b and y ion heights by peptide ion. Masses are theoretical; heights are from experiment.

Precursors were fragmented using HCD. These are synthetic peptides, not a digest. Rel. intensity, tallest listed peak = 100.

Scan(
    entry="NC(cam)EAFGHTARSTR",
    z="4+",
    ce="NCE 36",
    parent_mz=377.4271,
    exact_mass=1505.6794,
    mzs=[175.12,276.82,295.67,295.83,344.85,346.20,363.20,414.73,443.24,516.77,552.29],
    intensities=[30,18,6,10,12,40,9,21,100,36,13],
    label=["y1","y7+++","y5++","y8+++","y9+++","y6++","y3","y7++","y8++","y9++","y10++"]
)

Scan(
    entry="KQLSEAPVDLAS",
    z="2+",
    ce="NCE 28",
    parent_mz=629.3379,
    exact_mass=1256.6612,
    mzs=[106.05,177.09,257.16,290.17,329.18,370.24,377.71,405.20,427.24,457.28,484.76,541.30,576.82,586.32,657.36,672.36,754.41,853.48,968.50,1081.59,1152.63],
    intensities=[4,19,2,2,2,9,12,1,5,3,55,23,7,12,55,2,1,13,100,22,1],
    label=["y1","y2","b2","y3","b6++","b3","b7++","y4","b8++","b4","b9++","b10++","b11++","b5","b6","y7","b7","b8","b9","b10","b11"]
)

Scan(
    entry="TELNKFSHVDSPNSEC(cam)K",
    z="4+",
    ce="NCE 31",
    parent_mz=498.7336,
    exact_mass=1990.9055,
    mzs=[147.11,231.10,262.11,307.14,344.18,367.66,391.20,436.19,458.22,479.24,523.22,528.78,586.29,629.81,637.26,678.33,735.35,820.42,957.48,1056.55],
    intensities=[15,49,9,54,4,3,2,10,8,16,70,3,40,100,13,3,9,3,2,2],
    label=["y1","b2","y4++","y2","b3","y6++","b10+++","y3","b4","b8++","y4","b9++","b10++","b11++","y5","b12++","b13++","b7","b8","b9"]
)

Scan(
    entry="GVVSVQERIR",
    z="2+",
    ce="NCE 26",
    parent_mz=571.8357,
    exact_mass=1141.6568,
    mzs=[157.10,175.12,256.17,343.20,444.30,493.79,699.37,701.41,887.51,968.55,986.57],
    intensities=[15,100,28,13,79,42,11,17,37,69,11],
    label=["b2","y1","b3","b4","y3","y8++","b7","y5","y7","b9","y8"]
)

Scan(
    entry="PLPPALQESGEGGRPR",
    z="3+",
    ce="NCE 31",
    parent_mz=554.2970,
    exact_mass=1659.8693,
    mzs=[175.12,211.14,271.66,272.17,308.20,408.21,472.73,536.76,542.32,593.30,628.82,677.35,725.87,728.38,782.42,815.41,1072.51],
    intensities=[1,11,4,2,1,3,2,4,2,8,13,58,100,1,5,1,1],
    label=["y1","b2","y5++","y2","b3","y8++","y9++","y10++","y5","y11++","y12++","y13++","y14++","y7","y15++","y8","y10"]
)